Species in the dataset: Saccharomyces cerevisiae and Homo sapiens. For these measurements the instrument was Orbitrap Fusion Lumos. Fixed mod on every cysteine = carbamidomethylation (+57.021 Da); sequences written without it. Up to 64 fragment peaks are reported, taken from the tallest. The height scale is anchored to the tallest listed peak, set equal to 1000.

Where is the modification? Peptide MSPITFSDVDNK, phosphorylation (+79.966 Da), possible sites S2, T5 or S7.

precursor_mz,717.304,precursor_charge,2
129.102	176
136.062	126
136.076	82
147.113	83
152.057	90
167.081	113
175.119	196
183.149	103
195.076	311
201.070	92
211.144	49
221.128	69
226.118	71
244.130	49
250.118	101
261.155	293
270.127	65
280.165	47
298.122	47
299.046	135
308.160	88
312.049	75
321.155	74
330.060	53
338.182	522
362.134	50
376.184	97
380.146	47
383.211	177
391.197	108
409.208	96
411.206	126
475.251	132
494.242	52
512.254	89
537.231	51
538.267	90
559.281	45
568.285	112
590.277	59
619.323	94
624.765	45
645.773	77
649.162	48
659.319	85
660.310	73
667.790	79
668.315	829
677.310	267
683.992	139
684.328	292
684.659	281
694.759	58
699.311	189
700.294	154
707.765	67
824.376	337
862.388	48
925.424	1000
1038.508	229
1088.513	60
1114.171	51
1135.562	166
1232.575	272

S2 is the modified position, so the peptide reads MS(+79.97)PITFSDVDNK. The assignment to S2 agrees with y8 at 925.424, y9 at 1038.508 and y10 at 1135.562, while the assignment to T5 does not. Localization to S2 is in line with y7 at 824.376, y8 at 925.424 and y9 at 1038.508; localization to S7 is not.

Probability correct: 99%
Interpreted peaks:
147.113 y1
261.155 y2
376.184 y3
475.251 y4
590.277 y5
677.310 y6
824.376 y7
925.424 y8
1038.508 y9
1135.562 y10
568.285 y10^2
299.046 b2
129.102 y1-H2O
244.130 y2-NH3
559.281 y10-H2O^2
201.070 b2-H3PO4
298.122 b3-H3PO4
411.206 b4-H3PO4
512.254 b5-H3PO4
659.319 b6-H3PO4
668.315 prec-H3PO4^2
183.149 int PI-CO
211.144 int PI